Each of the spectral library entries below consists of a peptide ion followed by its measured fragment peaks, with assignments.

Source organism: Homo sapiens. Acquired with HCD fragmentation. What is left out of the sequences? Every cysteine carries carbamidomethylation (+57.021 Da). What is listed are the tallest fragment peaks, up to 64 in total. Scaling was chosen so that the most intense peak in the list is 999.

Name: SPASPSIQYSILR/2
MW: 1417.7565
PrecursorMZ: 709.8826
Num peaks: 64
110.072 37
129.102 57
136.075 46 imm. Y
141.102 27 int PA-CO
147.112 47
157.097 196 a2
169.097 63 int PA
171.076 30
173.128 41 int SI-CO
175.119 77 y1
185.092 277 b2
189.087 31
199.180 95 int IL-CO
201.123 58 int SI
217.082 29
227.175 58 int IL
229.118 50
238.118 170 b3-H2O
254.113 42
256.129 334 b3
270.144 60
288.203 38 y2
298.139 76
310.175 43
315.166 68 a4
325.150 156 b4-H2O
342.203 28
343.160 220 b4
488.317 57 y4
512.208 38
538.808 145 y9(2+)
540.201 42
573.320 31 y10-H2O(2+)
582.323 54 y10(2+)
609.828 36
651.381 115 y5
666.369 48 y12(2+)
678.345 24
691.873 37
693.866 37
694.368 55
700.874 31 precursor-H2O(2+)
731.373 102
744.434 102
749.369 35
768.426 59
779.440 183 y6
795.932 32
842.470 60
843.499 49
862.449 54
892.521 96 y7
917.437 99
930.535 87
966.419 52
979.555 125 y8
1010.544 25
1058.604 28 y9-H2O
1059.581 96 y9-NH3
1076.608 999 y9
1081.592 35
1130.614 68
1163.639 284 y10
1234.679 182 y11
Reliability: 0.99

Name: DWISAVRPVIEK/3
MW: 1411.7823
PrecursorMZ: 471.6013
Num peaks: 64
110.072 21
120.081 57
129.102 286 y1-H2O
130.065 115
130.086 246 y1-NH3
131.082 23
132.081 238
136.076 70
143.045 316
147.113 256 y1
158.084 77
159.092 103 imm. W
169.076 90
169.133 27 int PV-CO
170.060 71
173.129 69 int IS-CO
175.120 17
183.113 28 int IS-H2O
183.150 21
187.087 212
197.128 26 int PV
198.128 58
201.124 69 int IS
239.081 103
240.134 123
249.160 25
254.149 26
256.108 199
258.145 259 y2-H2O
267.077 23
272.177 20
274.118 999 a2
276.155 121 y2
284.103 410 b2-H2O
302.114 383 b2
389.239 55 y3
414.245 63 int SAVR
456.287 72 y8(2+)
499.803 335 y9(2+)
527.328 57
556.346 423 y10(2+)
582.370 49
585.358 64 y5
610.364 120
616.337 20
695.456 162
723.451 256 y6-H2O
729.428 28
741.457 21 y6
765.458 52
783.477 18
808.542 133
824.502 83
836.537 185
840.529 28 y7
852.493 187
870.509 70
911.561 97 y8
937.580 68
965.575 192
980.589 21 y9-H2O
981.579 20 y9-NH3
983.599 27
998.597 134 y9
Reliability: 0.99

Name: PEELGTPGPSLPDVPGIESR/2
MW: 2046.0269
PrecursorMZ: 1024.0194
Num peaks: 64
120.081 27
136.075 93
155.081 44 int PG
183.076 27
185.092 50 int PS
197.129 22 int VP
199.107 84 a2
213.087 167 int PD
215.138 26 int EL-CO
227.102 146 b2
243.134 28 int EL
253.118 78
262.151 87 y2
277.117 70
284.008 29
313.025 76
330.129 23
356.144 330 b3
358.160 23
365.179 27
376.149 199
383.192 45
391.195 52 y3
405.954 26
434.241 52
452.249 76 int PGPSL
465.198 172
469.228 159 b4
526.249 68 b5
583.281 26
591.271 33
599.304 56 a6
609.287 427 b6-H2O
627.297 217 b6
658.350 497 y6
706.337 24 b7-H2O
710.874 293 y14(2+)
716.845 45
757.421 347 y7
761.390 25 y15(2+)
763.369 67
773.385 26
791.839 24
832.415 26
874.435 56
949.489 26
969.498 516 y9
971.502 27
1000.482 22
1006.512 23
1015.000 288
1060.521 69 b11-H2O
1061.539 44
1078.536 76 b11
1082.581 47 y10
1148.550 22
1266.660 152 y12
1323.694 79 y13
1348.117 22
1371.697 49
1403.718 47 y14-NH3
1420.742 999 y14
1522.771 22
1578.814 105 y16
Reliability: 0.99

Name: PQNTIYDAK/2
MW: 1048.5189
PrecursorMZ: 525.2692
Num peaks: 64
111.044 49
115.087 207
129.055 58
129.103 447 y1-H2O
130.087 95 y1-NH3
136.076 219 imm. Y
147.065 58
147.113 315 y1
171.114 93
181.097 92
198.087 57 int NT-H2O
198.125 222 a2
200.140 111 y2-H2O
210.473 49
213.993 57
216.099 47 int NT
216.136 57
218.132 64
218.151 999 y2
226.119 690 b2
232.003 103
234.146 670
239.091 122
255.020 368
257.000 71
272.173 65
275.103 54
292.129 313
308.973 279
311.172 66
333.177 108 y3
340.162 96 b3
345.177 57
362.203 79
379.161 89
423.198 69 b4-H2O
433.218 65
441.212 121 b4
455.970 259
464.948 68
465.958 81
467.736 72 y8-H2O(2+)
478.979 58
479.970 117
490.230 68
496.241 370 y4
496.999 86
507.250 58
516.757 219 precursor-NH3(2+)
536.281 62 b5-H2O
580.280 90
609.329 83 y5
695.315 119
710.379 194 y6
807.389 230 y7-NH3
814.375 70 b7-H2O
824.413 728 y7
832.386 263 b7
880.394 92
921.380 70
935.449 267 y8-NH3
937.421 375
952.471 244 y8
1002.738 69
Reliability: 0.99